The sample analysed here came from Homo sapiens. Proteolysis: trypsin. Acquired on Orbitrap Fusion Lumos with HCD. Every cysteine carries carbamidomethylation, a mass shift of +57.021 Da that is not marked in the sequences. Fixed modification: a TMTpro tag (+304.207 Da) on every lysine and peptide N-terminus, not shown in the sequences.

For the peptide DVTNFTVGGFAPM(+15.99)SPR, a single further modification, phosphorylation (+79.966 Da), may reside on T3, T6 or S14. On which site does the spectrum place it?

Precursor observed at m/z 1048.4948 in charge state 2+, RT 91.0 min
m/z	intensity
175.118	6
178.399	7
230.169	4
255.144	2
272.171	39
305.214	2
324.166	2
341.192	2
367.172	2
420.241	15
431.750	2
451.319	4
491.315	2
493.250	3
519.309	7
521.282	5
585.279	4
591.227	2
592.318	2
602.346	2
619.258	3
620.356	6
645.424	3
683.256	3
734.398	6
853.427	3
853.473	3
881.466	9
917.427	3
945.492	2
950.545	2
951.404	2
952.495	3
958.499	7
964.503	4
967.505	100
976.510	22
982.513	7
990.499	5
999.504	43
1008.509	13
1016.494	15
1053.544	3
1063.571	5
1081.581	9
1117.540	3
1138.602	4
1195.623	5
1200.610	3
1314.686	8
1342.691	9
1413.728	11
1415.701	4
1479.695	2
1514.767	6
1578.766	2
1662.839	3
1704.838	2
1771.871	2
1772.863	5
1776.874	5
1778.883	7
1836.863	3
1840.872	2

The modification lies on S14, hence DVTNFTVGGFAPM(+15.99)S(+79.97)PR. b(7) at 1081.581, b(10) at 1342.691 and b(11) at 1413.728 can be matched with the modification on S14, but not with it on T6. b(5) at 881.466, b(7) at 1081.581 and b(11) at 1413.728 will fit S14 but will not fit T3.

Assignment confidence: 99%
Matched peaks:
ion	m/z
y(1)	175.118
y(2)-17	255.144
y(2)	272.171
intact tag	305.214
y(3)-98	341.192
b(1)	420.241
a(2)	491.315
b(2)	519.309
y(5)-98	585.279
b(3)-18	602.346
y(5)-64	619.258
b(3)	620.356
y(5)	683.256
b(4)	734.398
a(5)	853.473
b(5)	881.466
y(9)-98	917.427
y(9)-64	951.404
b(6)-18	964.503
b(6)	982.513
prec-98^2+	999.504
y(10)-98	1016.494
b(7)-18	1063.571
b(7)	1081.581
y(11)-98	1117.540
b(8)	1138.602
b(9)	1195.623
b(10)	1342.691
b(11)	1413.728
y(14)-98	1479.695
y(15)-98	1578.766